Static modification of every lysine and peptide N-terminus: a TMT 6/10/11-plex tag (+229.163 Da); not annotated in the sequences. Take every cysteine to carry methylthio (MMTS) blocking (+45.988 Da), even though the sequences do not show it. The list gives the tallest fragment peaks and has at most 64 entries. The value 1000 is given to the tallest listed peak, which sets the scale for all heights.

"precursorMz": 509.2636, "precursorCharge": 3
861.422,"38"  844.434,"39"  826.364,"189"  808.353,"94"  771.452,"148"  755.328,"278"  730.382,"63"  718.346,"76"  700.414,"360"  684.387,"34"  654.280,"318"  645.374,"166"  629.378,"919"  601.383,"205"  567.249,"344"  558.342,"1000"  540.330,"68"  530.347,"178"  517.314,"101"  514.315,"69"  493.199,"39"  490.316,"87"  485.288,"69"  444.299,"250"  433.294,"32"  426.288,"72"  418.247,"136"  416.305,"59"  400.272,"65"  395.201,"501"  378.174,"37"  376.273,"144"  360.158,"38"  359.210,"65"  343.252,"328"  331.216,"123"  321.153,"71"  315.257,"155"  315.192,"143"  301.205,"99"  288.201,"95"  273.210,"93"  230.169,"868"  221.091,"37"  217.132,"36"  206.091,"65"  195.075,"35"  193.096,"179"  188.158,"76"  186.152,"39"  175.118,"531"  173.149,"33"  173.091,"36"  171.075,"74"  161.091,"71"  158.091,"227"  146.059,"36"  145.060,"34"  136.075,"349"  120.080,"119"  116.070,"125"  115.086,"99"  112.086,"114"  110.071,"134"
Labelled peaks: b3 558.34, b4 629.38, cleaved tag 230.17, y1 175.12, y3 395.20, b5 700.41, immonium Y 136.08, y5 567.25, b1 343.25, y6 654.28, y7 755.33, b2 444.30, y1-17 158.09, a4 601.38, y8 826.36, internal-GY-28 193.10, a3 530.35, a1 315.26, b6 771.45, immonium R-17 112.09, y8-18 808.35, b2-18 426.29, y2-17 321.15, b3-18 540.33, a2 416.31, y4-17 493.20, internal-GY 221.09, internal-AT 173.09, internal-SG 145.06
Putative IDs: {"LTNAAATSGDGYR": 0.99}
Molecular formula: C61[13C]4H105N18[15N]O23
Calculated mass: 1524.7735 Da
Precursor mass error: -3.0 ppm
Share of listed intensity explained: 74%
Backbone bonds with an ion: 10 of 12
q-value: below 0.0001
Precursor neutral mass: 1524.769 Da

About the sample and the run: Species in the dataset: Mus musculus and Rattus norvegicus. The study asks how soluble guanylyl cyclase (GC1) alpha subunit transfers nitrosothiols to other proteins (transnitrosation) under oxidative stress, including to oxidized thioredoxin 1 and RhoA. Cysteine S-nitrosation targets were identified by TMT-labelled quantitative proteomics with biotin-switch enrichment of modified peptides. The digest was prepared with trypsin. The measurements were made on Q Exactive HF.